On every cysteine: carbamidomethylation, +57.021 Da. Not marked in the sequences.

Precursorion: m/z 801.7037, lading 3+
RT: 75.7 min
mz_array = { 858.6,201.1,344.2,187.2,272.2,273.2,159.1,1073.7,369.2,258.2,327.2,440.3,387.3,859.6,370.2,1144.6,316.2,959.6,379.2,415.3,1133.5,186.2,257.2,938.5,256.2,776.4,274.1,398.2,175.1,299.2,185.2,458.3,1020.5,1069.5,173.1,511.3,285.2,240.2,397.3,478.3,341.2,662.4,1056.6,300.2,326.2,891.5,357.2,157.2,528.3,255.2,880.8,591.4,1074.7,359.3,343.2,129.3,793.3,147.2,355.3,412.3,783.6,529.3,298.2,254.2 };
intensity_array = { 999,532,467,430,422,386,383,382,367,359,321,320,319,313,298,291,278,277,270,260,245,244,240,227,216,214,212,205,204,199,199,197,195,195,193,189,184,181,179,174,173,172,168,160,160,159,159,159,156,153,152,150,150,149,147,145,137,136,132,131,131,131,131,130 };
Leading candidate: ASNAAIDGTIENILEDHM[Oxidation]ESEK (40%) or ASNAAIDGTIENIIEDHM[Oxidation]ESEK (40%) or ASNAAIDGTIENLLEDHM[Oxidation]ESEK (20%)
These differ only by I and L, which have the same mass.
Measured neutral mass: 2402.089 Da
Identified fragments, assuming the first:
344.2: b4
159.1: b2
258.2: y2-H2O
327.2: b4-NH3
387.3: a5
316.2: a4
415.3: b5
1133.5: y9
938.5: y16++
256.2: b3-NH3
776.4: y6
398.2: b5-NH3
1020.5: y8
511.3: b6-NH3
397.3: b5-H2O
326.2: b4-H2O
891.5: y7
528.3: b6
255.2: b3-H2O
880.8: y15++
147.2: y1

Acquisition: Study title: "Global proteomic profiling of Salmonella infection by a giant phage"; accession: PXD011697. The proteins were cleaved with trypsin. The mass spectrometer used for acquisition was Orbitrap Fusion Lumos. Fragments were measured at unit resolution, so match them within 0.5 m/z.